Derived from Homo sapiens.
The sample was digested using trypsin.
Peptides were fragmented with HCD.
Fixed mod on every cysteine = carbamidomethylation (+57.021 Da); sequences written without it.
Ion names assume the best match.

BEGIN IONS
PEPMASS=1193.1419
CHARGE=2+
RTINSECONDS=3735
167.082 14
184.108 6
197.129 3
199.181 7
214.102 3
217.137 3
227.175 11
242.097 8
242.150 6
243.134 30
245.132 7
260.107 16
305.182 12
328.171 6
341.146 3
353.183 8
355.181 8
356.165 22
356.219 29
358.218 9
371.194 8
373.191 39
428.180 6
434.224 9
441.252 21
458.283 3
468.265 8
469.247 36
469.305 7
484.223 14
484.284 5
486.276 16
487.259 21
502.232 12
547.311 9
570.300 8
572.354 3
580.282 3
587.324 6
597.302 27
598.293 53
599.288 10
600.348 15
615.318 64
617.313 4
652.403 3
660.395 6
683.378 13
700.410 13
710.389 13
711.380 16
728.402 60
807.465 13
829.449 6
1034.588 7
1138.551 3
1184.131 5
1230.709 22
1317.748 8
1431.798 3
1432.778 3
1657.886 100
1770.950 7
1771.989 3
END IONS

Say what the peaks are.
197.129 [int(PV)], 199.181 [int(LL-CO)], 217.137 [int(ML-CO)], 227.175 [int(LL)], 242.097 [b2-H2O], 243.134 [int(LE)], 245.132 [int(ML)], 260.107 [b2], 305.182 [y3], 341.146 [int(PEN)], 355.181 [b3-H2O], 356.165 [b3-NH3], 356.219 [int(LLE)], 358.218 [int(MLL)], 373.191 [b3], 428.180 [int(PENS)], 434.224 [y4], 458.283 [a4], 468.265 [b4-H2O], 469.247 [b4-NH3], 469.305 [int(LLEI)], 486.276 [b4], 487.259 [int(MLLE)], 547.311 [y5], 587.324 [a5], 597.302 [b5-H2O], 598.293 [b5-NH3], 615.318 [b5], 660.395 [y6], 700.410 [a6], 710.389 [b6-H2O], 711.380 [b6-NH3], 728.402 [b6], 807.465 [y7], 829.449 [y16²⁺], 1034.588 [y10], 1138.551 [b10-NH3], 1184.131 [precursor-H2O²⁺], 1230.709 [y12], 1317.748 [y13], 1431.798 [y14], 1657.886 [y16], 1770.950 [y17]

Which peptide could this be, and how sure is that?
- QMLLEIPENSPVGAVFLLESAK (confidence 0.99)

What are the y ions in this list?
y3, y4, y5, y6, y7, y10, y12, y13, y14, y16 and y17.

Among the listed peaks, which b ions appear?
b2, b3, b4, b5 and b6.